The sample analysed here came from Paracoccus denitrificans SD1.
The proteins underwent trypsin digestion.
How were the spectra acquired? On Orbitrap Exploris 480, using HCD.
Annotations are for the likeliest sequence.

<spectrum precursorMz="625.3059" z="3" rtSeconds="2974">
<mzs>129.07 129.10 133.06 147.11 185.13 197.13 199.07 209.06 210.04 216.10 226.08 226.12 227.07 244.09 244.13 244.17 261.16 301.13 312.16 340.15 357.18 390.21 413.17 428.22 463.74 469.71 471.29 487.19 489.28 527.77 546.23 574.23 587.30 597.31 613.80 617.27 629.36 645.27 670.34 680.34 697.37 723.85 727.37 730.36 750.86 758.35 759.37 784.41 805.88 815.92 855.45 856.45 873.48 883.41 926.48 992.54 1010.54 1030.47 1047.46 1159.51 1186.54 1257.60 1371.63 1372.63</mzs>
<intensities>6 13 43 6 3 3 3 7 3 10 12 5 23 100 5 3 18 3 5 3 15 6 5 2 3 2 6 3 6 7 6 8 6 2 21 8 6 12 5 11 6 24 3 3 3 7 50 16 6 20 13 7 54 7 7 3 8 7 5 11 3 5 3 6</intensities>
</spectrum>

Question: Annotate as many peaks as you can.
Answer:
* 147.11 = y(1)+
* 261.16 = y(2)+
* 471.29 = y(4)+
* 629.36 = y(6)+
* 873.48 = y(8)+
* 1010.54 = y(9)+
* 587.30 = y(10)++
* 680.34 = y(12)++
* 723.85 = y(13)++
* 759.37 = y(14)++
* 815.92 = y(15)++
* 244.09 = b(2)+
* 357.18 = b(3)+
* 129.10 = y(1)-H2O+
* 244.13 = y(2)-NH3+
* 992.54 = y(9)-H2O+
* 750.86 = y(14)-NH3++
* 226.08 = b(2)-H2O+
* 227.07 = b(2)-NH3+
* 340.15 = b(3)-NH3+
* 216.10 = a(2)+
* 185.13 = int(IA)
* 301.13 = int(YH)
* 487.19 = int(GEYH)

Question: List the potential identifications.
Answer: DQIASGEYHPFTGPLNK (confidence 99%)

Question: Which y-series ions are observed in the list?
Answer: y1, y2, y4, y6, y8, y9, y10, y12, y13, y14 and y15.

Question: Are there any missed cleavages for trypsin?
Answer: Zero.